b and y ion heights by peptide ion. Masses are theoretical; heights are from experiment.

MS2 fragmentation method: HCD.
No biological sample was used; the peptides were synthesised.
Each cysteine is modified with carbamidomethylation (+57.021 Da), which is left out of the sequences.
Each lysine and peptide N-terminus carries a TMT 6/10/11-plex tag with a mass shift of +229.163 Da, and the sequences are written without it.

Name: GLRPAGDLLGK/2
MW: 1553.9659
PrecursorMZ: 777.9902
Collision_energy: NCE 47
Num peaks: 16
287.19 100 b1
376.28 29 y1
400.28 65 b2
433.30 45 y2
448.76 14 b7++
546.38 16 y3
556.38 41 b3
653.43 2 b4
659.47 19 y4
774.49 3 y5
781.49 8 b6
831.51 5 y6
896.52 69 b7
999.60 9 y8
1009.60 4 b8
1179.70 3 b10

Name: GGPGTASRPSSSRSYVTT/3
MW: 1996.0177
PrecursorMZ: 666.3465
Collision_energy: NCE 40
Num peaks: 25
120.07 31 y1
221.11 36 y2
287.19 27 b1
344.21 61 b2
457.26 75 b8++
498.29 59 b4
542.77 7 y10++
549.30 8 b10++
592.81 9 b11++
599.34 98 b5
636.33 15 b12++
664.33 8 y12++
670.37 54 b6
714.38 6 b13++
726.38 11 y6
750.38 23 y14++
757.40 33 b7
813.41 13 y7
827.41 9 y16++
839.43 12 b15++
855.92 12 y17++
888.96 7 b16++
900.44 23 y8
987.47 9 y9
1084.53 100 y10

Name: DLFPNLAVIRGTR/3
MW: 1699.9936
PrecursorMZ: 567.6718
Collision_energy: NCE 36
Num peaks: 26
175.12 35 y1
245.15 2 y4++
276.17 2 y2
301.69 4 y5++
333.19 18 y3
345.20 29 b1
386.74 6 y7++
443.29 6 y8++
458.28 37 b2
489.29 2 y4
500.31 1 y9++
548.83 42 y10++
602.37 5 y5
605.35 100 b3
622.37 18 y11++
678.91 44 y12++
684.91 6 b10++
701.44 6 y6
763.95 12 b12++
816.45 54 b5
885.56 2 y8
929.53 6 b6
999.61 2 y9
1000.57 8 b7
1096.66 8 y10
1099.63 2 b8

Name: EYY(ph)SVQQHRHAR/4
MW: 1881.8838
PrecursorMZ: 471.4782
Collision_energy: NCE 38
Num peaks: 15
175.12 29 y1
246.16 7 y2
270.16 6 y4++
338.69 14 y5++
359.21 62 b1
383.21 19 y3
402.72 22 y6++
466.75 71 y7++
516.28 26 y8++
522.28 100 b2
559.80 49 y9++
672.79 2 b8++
681.31 5 y10++
765.31 19 b3
852.34 17 b4

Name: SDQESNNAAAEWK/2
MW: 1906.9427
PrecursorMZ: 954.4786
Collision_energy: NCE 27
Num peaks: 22
317.20 14 b1
376.28 61 y1
432.23 100 b2
560.29 13 b3
562.36 84 y2
689.33 33 b4
691.40 30 y3
762.43 32 y4
776.36 14 b5
833.47 28 y5
890.41 18 b6
904.51 15 y6
1004.45 15 b7
1018.55 13 y7
1075.49 22 b8
1132.59 11 y8
1146.52 20 b9
1217.56 18 b10
1219.63 19 y9
1346.60 32 b11
1476.73 22 y11
1532.68 10 b12

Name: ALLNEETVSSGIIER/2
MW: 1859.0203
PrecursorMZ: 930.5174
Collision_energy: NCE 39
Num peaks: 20
175.12 77 y1
301.21 100 b1
304.16 12 y2
414.29 99 b2
527.38 44 b3
641.42 42 b4
674.38 12 y6
761.42 10 y7
770.46 18 b5
860.48 11 y8
899.50 27 b6
961.53 28 y9
1000.55 18 b7
1090.57 19 y10
1099.62 16 b8
1186.65 11 b9
1219.62 19 y11
1333.66 36 y12
1446.74 32 y13
1559.83 17 y14

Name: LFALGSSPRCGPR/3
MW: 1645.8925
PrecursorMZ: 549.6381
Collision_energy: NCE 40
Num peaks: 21
175.12 61 y1
272.17 6 y2
329.19 11 y3
343.25 41 b1
371.69 6 y6++
415.21 5 y7++
487.24 3 y9++
489.22 20 y4
490.32 48 b2
543.78 5 y10++
561.36 100 b3
579.30 9 y11++
652.83 28 y12++
674.44 18 b4
688.37 6 b11++
731.47 22 b5
736.90 7 b12++
742.38 6 y6
818.50 7 b6
905.53 5 b7
973.46 6 y9

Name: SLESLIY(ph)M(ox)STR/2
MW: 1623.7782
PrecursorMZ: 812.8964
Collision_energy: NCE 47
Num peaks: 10
175.12 76 y1
276.17 50 y2
317.20 77 b1
363.20 31 y3
430.29 35 b2
559.33 76 b3
646.36 100 b4
759.45 67 b5
872.53 20 b6
1115.56 3 b7

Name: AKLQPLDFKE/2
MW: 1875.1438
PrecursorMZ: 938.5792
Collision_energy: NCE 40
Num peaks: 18
301.21 31 b1
505.32 41 y2
555.38 2 b6++
612.89 13 b7++
652.39 94 y3
658.47 100 b2
767.41 18 y4
771.55 50 b3
865.05 5 b9++
880.50 4 y5
899.61 69 b4
977.55 54 y6
996.66 3 b5
1105.61 3 y7
1109.74 6 b6
1218.69 4 y8
1224.77 30 b7
1371.84 2 b8

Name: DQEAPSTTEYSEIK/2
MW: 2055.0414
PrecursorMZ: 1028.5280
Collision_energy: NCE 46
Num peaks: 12
345.20 100 b1
376.28 45 y1
473.26 55 b2
489.36 18 y2
602.30 78 b3
618.40 5 y3
673.34 28 b4
705.43 6 y4
770.39 2 b5
857.42 3 b6
868.50 2 y5
958.47 1 b7

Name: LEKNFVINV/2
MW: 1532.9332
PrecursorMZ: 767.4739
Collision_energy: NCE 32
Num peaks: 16
232.13 8 y2
343.25 6 b1
345.21 3 y3
472.30 14 b2
531.83 16 y7++
545.84 48 b5++
595.37 100 b6++
651.91 75 b7++
708.93 46 b8++
829.55 1 b3
943.60 2 b4
1062.65 3 y7
1090.67 4 b5
1189.73 6 b6
1191.69 3 y8
1302.82 3 b7